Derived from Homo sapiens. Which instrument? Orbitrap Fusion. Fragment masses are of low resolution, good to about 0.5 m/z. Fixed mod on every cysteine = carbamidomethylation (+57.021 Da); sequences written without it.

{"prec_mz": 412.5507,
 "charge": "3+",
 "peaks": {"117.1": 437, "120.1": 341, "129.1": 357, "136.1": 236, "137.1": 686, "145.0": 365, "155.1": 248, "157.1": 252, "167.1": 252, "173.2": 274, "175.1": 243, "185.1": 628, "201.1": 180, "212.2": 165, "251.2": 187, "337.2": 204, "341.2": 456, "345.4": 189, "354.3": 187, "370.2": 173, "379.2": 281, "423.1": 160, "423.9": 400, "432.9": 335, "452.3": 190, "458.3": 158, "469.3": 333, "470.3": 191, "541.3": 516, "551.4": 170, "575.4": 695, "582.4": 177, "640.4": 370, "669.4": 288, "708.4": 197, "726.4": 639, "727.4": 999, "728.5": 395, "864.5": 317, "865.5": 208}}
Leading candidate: SGGGLHSVAEGVR(+10)
Confidence: high, 99%
Modified residues: a heavy SILAC label on R13
Chemical formula: C44[13C]6H84N14[15N]4O18
Matched intensity: 43%
Cleavages seen: 8 of 12
Measured neutral mass: 1234.630 Da
Residues whose order the peaks leave open: S1-G2, G3-L5, G11-V12
Assignments: 117.1: a2, 145.0: b2, 167.1: y1-H2O, 185.1: y1, 341.2: y3, 432.9: y8++, 452.3: y4-H2O, 470.3: y4, 541.3: y5, 640.4: y6, 727.4: y7, 728.5: y7 13C, 864.5: y8, 865.5: y8 13C